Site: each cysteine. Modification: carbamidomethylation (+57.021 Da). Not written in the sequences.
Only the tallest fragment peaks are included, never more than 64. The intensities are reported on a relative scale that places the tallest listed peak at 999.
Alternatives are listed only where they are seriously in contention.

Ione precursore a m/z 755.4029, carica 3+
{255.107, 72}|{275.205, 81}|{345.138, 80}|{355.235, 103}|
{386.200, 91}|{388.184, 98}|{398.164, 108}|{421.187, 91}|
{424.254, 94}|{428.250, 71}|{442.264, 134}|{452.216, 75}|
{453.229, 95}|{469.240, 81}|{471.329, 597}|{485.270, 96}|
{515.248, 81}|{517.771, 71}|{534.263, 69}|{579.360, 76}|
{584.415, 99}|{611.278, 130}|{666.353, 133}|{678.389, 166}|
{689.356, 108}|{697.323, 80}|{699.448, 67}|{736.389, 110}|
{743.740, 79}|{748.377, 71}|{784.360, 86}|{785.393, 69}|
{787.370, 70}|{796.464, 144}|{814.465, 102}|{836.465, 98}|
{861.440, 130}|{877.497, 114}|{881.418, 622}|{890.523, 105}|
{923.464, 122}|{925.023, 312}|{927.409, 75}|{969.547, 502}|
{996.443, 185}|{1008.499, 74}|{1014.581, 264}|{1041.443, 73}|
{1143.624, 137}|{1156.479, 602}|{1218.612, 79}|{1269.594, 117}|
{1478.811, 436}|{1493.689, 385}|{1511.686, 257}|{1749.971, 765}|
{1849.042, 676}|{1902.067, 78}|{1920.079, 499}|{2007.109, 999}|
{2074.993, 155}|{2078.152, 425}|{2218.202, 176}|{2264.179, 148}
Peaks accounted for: 275.205 (y2); 471.329 (y4); 584.415 (y5); 699.448 (y6); 814.465 (y7); 1014.581 (y9); 1143.624 (y10); 1478.811 (y13); 796.464 (y14++); 1749.971 (y16); 1849.042 (y17); 925.023 (y17++); 1920.079 (y18); 2007.109 (y19); 2078.152 (y20); 345.138 (b4); 515.248 (b6); 923.464 (b10); 1902.067 (y18-H2O); 398.164 (b5-H2O); 453.229 (b10-H2O++)
Sequences that fit:
1. GEASAVGTIHVVESIDDIPVKK, 90%
Formula: C99H166N26O34
Monoisotopic mass: 2263.2060 Da
Precursor mass error: -8.4 ppm
Bonds covered: 15 of 21
Likely also present: QLICDPSYLMDR [z=2] - 355.235 (b3); 421.187 (y3); 784.360 (y6); 881.418 (y7); 996.443 (y8); 1156.479 (y9)

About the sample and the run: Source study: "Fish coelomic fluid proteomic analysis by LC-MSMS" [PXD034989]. Whole fluids stacked on NuPAGE gel and in-gel trypsin digested; HPLC fractions digested in solution. nanoLC on Aurora C18 column with 120 min (fluids) or 40 min (fractions) gradient, timsTOF Pro PASEF DDA. Cleavage enzyme: trypsin. The instrument used was timsTOF Pro.